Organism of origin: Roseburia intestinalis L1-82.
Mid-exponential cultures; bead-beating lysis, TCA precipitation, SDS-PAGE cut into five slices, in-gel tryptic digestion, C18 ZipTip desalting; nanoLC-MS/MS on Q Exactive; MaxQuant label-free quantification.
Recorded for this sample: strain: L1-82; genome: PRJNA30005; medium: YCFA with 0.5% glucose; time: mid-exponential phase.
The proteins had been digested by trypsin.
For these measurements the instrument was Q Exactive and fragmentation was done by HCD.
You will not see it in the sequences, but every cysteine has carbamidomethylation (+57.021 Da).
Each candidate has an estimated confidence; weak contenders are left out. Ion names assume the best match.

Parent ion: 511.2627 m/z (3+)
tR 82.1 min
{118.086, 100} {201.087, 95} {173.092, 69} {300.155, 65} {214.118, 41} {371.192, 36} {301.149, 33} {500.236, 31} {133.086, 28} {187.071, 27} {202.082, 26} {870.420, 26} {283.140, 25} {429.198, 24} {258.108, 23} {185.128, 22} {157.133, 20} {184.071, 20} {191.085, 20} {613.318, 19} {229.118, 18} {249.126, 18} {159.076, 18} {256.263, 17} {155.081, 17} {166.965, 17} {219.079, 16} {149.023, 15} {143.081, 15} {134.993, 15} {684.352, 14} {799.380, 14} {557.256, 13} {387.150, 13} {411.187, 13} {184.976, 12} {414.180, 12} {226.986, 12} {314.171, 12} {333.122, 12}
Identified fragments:
118.086,y1
249.126,y2
201.087,b2
314.171,b3
429.198,b4
500.236,b5
613.318,b6
684.352,b7
799.380,b8
870.420,b9
411.187,b4-H2O
173.092,a2
157.133,int AL-CO
159.076,int DA-CO
184.071,int NS-H2O
185.128,int AL
187.071,int DA
191.085,int SM-CO
202.082,int NS
214.118,int VN
219.079,int SM
229.118,int LD
258.108,int ADA
283.140,int VNS-H2O
300.155,int LDA
301.149,int VNS
333.122,int NSM
371.192,int DALA
Best candidate: AELDALADAIVNSMV
Estimated confidence: high, 99%
PTMs: none
Molecular formula: C65H110N16O24S
Share of listed intensity explained: 82%
Backbone bonds with an ion: 10 of 14
Neutral mass: 1530.766 Da
Residues the ladder does not order: A1-E2, I10-S13